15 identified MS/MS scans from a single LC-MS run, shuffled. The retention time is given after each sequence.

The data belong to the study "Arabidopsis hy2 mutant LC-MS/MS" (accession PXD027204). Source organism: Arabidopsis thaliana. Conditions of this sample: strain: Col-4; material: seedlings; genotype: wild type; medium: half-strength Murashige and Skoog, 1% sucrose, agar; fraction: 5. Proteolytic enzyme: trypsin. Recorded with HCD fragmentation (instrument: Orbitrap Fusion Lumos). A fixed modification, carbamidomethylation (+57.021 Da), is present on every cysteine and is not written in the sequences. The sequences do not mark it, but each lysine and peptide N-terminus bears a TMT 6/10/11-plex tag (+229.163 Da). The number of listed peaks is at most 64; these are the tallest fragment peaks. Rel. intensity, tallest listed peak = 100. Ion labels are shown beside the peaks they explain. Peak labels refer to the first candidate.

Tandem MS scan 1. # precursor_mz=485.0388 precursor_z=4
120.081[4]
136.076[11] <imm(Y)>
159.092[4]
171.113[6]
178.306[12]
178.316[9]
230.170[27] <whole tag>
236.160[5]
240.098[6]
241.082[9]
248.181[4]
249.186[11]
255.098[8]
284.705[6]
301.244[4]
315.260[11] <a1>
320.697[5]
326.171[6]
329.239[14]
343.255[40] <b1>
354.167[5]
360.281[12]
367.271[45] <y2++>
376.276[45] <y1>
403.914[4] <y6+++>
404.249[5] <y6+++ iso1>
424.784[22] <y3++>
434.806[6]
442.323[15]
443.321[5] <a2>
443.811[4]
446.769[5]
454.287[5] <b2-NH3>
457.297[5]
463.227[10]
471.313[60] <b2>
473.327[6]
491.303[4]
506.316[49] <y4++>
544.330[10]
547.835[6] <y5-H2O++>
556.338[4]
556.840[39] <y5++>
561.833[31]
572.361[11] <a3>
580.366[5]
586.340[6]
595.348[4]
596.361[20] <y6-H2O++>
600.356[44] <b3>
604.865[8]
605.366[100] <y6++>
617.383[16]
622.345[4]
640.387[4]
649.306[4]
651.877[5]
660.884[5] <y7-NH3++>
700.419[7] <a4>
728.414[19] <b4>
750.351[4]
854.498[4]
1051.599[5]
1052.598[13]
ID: LQEQPTYDKK
Assignment confidence: confident, 99%
Eluted at 41.8 min

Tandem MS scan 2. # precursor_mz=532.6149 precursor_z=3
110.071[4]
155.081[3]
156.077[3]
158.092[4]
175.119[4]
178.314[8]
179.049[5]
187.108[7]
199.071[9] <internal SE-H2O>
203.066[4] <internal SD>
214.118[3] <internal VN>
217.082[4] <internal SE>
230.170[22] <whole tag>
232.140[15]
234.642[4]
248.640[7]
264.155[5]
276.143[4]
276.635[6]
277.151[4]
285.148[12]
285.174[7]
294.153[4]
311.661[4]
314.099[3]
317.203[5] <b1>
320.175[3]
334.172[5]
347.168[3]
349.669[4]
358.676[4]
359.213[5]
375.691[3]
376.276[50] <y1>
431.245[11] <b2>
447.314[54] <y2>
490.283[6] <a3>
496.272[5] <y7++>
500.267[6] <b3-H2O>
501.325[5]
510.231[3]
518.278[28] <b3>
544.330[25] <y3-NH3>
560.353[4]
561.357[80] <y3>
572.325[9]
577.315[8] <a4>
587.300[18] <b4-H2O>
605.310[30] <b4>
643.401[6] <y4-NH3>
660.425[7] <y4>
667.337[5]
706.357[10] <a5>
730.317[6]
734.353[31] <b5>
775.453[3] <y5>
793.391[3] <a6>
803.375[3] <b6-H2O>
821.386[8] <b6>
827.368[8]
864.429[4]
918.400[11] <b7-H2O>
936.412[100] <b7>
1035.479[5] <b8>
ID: SNSSESDVNAK
Assignment confidence: confident, 99%
Eluted at 17.2 min

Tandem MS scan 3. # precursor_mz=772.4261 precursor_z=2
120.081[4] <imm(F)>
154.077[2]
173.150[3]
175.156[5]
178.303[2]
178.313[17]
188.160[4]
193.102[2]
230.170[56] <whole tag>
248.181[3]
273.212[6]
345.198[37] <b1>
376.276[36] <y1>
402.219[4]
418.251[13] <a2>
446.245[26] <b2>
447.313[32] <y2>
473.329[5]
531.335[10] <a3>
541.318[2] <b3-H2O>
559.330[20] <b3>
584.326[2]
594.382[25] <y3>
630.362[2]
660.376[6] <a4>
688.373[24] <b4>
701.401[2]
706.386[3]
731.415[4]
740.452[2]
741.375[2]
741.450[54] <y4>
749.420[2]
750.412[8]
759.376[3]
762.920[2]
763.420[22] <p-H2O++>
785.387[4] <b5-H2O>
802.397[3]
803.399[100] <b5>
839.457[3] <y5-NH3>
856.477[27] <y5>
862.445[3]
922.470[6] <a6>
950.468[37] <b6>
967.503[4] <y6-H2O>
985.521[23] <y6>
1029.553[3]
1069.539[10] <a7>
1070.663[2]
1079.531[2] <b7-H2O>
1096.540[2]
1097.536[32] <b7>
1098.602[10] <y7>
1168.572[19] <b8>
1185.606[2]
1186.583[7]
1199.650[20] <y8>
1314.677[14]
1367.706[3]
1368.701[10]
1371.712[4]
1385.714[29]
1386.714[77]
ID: DTLEDFFAK
Assignment confidence: confident, 99%
Eluted at 94.1 min

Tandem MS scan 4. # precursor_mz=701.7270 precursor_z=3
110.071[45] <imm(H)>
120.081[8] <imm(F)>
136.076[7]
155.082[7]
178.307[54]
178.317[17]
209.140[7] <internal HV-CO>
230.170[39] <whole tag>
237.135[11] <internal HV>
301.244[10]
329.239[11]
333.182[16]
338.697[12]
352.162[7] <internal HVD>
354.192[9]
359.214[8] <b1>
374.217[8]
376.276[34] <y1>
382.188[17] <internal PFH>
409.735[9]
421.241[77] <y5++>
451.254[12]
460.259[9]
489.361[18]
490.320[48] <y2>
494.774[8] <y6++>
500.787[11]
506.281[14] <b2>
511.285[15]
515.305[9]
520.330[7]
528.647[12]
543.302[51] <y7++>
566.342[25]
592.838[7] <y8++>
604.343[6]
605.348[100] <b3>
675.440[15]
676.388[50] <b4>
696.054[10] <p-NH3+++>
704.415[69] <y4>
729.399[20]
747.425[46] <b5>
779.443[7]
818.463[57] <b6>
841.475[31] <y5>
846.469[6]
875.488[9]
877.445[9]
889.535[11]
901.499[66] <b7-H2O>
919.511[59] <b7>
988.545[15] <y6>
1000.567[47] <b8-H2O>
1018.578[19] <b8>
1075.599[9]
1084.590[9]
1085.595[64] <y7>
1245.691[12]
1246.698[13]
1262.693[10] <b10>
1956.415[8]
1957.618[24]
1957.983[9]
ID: EFVAAATVPFHVDNK
Assignment confidence: confident, 99%
Eluted at 81.2 min

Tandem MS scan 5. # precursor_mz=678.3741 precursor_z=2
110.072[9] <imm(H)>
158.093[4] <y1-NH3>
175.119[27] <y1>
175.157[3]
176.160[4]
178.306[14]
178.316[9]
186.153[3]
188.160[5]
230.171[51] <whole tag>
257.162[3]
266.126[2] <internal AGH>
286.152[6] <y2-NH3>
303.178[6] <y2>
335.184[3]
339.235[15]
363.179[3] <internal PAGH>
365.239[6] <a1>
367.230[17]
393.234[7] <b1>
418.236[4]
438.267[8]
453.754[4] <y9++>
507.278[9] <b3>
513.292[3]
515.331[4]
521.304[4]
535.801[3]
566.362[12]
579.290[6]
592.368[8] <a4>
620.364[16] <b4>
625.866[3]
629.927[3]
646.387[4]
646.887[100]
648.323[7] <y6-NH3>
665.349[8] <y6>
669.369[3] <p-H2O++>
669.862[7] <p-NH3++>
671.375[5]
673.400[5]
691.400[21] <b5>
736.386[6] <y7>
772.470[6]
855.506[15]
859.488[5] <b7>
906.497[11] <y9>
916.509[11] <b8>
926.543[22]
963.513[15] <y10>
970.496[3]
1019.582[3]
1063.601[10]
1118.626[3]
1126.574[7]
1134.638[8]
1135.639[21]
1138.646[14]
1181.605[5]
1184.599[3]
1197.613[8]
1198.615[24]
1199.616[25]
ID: YGGIAPAGHQR
Assignment confidence: confident, 99%
Eluted at 19.8 min

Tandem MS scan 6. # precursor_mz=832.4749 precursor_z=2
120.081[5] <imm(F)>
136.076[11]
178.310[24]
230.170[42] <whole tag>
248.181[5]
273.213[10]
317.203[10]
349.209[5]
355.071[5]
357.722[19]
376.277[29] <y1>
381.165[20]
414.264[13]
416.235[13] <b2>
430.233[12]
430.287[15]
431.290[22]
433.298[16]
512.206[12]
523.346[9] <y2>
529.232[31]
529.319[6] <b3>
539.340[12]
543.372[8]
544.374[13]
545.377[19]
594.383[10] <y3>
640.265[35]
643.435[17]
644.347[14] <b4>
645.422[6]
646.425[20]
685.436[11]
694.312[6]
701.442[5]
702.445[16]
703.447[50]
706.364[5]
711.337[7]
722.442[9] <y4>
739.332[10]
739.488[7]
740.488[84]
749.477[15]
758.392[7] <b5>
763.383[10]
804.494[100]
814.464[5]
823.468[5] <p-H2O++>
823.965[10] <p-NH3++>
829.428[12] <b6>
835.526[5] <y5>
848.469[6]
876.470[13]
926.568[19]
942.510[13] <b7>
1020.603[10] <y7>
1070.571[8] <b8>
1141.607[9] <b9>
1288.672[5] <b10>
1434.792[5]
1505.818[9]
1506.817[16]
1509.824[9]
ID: GEIDNALQAFK
Assignment confidence: confident, 99%
Eluted at 89.0 min

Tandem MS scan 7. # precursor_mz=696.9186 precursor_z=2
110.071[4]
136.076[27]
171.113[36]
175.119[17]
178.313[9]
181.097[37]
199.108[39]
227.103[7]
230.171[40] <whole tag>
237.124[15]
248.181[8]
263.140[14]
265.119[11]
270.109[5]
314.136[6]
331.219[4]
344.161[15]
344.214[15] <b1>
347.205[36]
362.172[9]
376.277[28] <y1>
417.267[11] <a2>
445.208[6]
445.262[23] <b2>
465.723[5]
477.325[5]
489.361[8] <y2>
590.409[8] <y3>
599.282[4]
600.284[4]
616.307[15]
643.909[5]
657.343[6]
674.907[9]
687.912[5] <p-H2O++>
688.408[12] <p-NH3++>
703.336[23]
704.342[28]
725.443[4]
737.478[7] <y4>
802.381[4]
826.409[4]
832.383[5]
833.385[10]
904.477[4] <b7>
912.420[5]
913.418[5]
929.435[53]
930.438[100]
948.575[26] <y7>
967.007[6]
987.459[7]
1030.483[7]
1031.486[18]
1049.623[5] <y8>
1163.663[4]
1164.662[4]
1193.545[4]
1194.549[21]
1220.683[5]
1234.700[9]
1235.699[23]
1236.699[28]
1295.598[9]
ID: NTPGGFTLK
Assignment confidence: confident, 99%
Eluted at 58.5 min

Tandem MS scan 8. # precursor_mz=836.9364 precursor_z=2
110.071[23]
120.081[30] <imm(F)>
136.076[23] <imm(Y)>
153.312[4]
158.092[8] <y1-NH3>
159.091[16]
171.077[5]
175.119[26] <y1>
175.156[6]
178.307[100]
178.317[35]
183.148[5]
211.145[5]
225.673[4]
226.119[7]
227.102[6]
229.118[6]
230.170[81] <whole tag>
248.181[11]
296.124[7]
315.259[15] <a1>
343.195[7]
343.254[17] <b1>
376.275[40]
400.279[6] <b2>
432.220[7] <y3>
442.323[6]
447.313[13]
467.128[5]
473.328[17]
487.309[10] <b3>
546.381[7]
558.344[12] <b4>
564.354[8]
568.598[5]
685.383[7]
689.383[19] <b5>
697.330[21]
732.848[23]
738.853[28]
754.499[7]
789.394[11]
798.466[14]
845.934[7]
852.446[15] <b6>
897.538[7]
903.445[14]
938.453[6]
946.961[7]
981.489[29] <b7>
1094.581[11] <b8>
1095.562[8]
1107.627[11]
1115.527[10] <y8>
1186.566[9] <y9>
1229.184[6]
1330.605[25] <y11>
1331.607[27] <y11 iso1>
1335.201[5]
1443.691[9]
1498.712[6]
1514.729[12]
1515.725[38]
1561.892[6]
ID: IGSAMYELFQER
Assignment confidence: confident, 99%
Eluted at 100.1 min

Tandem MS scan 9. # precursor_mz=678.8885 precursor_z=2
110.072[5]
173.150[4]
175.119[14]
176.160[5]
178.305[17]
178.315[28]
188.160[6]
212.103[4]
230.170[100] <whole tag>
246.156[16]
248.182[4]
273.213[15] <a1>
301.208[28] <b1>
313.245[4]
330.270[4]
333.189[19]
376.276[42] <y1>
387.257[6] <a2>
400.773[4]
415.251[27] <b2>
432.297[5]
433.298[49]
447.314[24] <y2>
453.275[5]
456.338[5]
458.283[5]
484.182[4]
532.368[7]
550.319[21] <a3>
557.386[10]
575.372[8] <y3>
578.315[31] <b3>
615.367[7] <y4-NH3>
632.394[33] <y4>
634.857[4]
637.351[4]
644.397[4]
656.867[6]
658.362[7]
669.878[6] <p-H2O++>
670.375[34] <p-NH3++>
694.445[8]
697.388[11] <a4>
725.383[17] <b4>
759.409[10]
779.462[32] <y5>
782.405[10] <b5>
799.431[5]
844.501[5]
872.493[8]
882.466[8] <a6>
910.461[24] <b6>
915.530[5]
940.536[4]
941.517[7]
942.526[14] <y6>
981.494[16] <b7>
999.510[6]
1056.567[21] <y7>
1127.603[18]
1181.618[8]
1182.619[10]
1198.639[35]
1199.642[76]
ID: ANYFGQAK
Assignment confidence: confident, 99%
Eluted at 48.1 min

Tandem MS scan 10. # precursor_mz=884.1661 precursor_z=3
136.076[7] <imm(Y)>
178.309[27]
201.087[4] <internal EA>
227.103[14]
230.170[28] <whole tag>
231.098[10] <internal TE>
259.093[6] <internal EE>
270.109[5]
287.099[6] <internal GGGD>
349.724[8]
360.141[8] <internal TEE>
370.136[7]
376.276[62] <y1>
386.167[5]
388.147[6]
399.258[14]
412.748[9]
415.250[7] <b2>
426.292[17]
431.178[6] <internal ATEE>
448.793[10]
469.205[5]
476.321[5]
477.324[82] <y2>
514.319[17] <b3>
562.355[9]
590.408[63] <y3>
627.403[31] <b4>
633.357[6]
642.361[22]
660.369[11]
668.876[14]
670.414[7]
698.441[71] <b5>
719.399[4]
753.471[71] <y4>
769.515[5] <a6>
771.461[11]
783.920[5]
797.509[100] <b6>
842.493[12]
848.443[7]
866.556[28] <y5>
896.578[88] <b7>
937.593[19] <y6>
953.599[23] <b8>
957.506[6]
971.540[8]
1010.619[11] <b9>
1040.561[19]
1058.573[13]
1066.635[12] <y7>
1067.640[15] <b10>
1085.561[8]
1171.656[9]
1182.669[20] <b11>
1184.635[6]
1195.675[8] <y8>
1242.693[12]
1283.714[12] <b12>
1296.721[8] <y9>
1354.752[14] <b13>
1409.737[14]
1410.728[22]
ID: GQVLAVVGGGDTATEEALYLTK
Assignment confidence: confident, 99%
Eluted at 96.8 min

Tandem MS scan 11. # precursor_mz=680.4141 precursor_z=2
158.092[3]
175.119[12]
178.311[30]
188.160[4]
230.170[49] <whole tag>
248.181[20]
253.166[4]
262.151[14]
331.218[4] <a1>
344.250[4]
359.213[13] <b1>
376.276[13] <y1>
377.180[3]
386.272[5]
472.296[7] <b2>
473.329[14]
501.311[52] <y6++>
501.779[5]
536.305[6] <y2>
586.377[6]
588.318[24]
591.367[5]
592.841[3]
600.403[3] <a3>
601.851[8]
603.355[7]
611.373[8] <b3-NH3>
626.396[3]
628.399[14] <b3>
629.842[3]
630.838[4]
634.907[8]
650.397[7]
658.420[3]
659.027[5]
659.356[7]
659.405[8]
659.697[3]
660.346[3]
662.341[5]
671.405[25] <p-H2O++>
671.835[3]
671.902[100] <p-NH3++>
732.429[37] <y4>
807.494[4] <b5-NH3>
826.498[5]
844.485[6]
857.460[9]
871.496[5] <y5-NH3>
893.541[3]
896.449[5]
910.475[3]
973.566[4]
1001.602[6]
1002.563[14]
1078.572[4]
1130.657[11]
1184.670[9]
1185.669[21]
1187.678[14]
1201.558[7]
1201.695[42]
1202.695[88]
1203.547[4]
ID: EIRPVCK
Assignment confidence: fairly confident, 85%
Eluted at 28.7 min

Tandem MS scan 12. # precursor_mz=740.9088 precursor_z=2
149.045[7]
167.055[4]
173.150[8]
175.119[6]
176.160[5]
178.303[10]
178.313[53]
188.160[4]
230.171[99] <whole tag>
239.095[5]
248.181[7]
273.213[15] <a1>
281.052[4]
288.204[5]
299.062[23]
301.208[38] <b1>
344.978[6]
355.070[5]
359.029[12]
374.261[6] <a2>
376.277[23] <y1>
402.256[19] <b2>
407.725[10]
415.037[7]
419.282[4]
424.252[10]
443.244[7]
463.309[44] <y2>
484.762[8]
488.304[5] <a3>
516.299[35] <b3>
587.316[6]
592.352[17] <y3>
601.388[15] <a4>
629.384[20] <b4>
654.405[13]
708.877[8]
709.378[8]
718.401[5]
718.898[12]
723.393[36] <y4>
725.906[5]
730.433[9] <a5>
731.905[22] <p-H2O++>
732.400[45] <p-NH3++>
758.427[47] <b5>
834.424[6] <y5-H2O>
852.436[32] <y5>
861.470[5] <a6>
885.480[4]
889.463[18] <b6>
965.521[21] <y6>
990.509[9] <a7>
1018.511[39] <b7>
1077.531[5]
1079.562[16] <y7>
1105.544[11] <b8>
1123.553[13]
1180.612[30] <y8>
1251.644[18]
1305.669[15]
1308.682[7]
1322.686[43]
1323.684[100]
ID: ATNLEMESK
Assignment confidence: confident, 99%
Eluted at 44.3 min

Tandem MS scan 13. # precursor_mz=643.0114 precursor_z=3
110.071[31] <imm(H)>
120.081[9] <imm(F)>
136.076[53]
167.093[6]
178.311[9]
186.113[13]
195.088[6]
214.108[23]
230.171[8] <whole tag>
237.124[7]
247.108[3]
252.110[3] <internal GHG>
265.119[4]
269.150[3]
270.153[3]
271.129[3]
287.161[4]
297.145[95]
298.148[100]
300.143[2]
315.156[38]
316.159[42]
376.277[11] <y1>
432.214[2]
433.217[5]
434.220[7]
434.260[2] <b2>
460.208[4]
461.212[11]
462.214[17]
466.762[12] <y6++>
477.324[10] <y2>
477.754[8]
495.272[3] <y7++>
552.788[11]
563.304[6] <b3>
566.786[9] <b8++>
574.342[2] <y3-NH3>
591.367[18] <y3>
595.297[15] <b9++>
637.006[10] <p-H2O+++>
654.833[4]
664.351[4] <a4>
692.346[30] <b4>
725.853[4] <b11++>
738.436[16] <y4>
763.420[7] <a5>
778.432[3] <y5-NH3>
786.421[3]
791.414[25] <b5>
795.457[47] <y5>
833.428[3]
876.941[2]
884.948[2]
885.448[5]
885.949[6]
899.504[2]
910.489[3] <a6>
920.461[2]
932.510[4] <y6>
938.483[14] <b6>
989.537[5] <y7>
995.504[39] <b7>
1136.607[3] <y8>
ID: GFEEVFGHGFNTK
Assignment confidence: confident, 99%
Eluted at 84.6 min

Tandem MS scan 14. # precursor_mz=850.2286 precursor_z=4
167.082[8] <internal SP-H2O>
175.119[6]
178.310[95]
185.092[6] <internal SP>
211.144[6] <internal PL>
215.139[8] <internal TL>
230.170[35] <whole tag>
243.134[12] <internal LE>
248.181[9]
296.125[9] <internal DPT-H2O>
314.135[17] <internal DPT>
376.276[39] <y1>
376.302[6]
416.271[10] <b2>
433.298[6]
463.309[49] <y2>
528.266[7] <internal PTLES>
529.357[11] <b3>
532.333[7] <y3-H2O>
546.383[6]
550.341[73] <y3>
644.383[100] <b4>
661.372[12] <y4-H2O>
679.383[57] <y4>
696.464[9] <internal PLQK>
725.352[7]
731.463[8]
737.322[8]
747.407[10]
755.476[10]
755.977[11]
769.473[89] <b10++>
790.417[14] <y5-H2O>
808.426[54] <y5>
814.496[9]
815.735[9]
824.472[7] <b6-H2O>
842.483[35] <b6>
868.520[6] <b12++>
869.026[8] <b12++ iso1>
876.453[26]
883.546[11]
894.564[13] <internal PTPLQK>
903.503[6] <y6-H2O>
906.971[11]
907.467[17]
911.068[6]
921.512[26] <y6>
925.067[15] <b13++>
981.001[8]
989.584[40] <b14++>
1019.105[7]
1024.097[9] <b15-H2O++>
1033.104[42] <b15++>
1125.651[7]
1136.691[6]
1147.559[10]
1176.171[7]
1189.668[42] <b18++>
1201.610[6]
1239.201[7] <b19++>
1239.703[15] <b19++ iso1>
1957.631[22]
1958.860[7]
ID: SVIDPTPLQKPTLESPSEVLEESSK
Assignment confidence: confident, 99%
Eluted at 91.3 min

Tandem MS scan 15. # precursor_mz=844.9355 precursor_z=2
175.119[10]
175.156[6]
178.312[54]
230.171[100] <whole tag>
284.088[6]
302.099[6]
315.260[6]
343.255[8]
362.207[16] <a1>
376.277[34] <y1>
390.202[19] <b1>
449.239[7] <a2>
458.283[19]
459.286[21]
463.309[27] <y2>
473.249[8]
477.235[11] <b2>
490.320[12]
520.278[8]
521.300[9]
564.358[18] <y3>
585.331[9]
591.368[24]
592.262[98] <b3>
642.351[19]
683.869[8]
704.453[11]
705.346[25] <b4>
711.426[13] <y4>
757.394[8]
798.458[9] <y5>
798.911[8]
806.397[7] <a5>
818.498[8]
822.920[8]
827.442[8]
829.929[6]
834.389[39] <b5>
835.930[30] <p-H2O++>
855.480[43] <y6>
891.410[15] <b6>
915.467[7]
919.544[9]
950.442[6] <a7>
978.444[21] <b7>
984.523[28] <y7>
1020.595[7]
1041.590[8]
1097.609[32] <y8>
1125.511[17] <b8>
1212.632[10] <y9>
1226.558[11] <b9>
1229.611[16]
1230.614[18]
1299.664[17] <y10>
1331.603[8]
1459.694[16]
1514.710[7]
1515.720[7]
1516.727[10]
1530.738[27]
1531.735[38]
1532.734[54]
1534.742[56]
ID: CSDIEGSFTSK
Assignment confidence: confident, 99%
Eluted at 55.4 min